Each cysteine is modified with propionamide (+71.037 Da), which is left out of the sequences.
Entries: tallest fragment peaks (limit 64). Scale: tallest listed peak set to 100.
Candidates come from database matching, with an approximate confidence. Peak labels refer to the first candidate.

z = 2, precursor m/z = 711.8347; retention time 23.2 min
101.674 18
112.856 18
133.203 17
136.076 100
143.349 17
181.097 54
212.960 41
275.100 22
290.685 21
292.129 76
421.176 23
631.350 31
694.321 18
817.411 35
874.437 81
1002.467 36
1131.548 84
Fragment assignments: 631.350 is y6+; 817.411 is y8+ +GE; 874.437 is y9+ +G; 1131.548 is y11+ +EQ; 292.129 is b2+ +YQ; 421.176 is b3+ +E; 275.100 is b2-NH3+; 136.076 is Y immonium
Peptide candidates:
* YQEQGGEAGLQSR, 90%
Chemical formula: C58H91N19O23; Calculated mass: 1421.6535 Da; Cleavages seen: 5 of 12; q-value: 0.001; From protein: Drebrin-like protein (DBNL, A0AAA9T7F2); Location: 224-236; Precursor neutral mass: 1421.655 Da

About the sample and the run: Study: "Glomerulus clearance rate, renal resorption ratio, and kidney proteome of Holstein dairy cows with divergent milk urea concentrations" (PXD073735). The sample comes from Bos taurus. Recorded for this sample: strain: German Holstein; material: kidney cortex and medulla; medium: total mixed ration, 15% crude protein. Peptides were generated by digestion with trypsin. The peptides were measured on Q Exactive HF.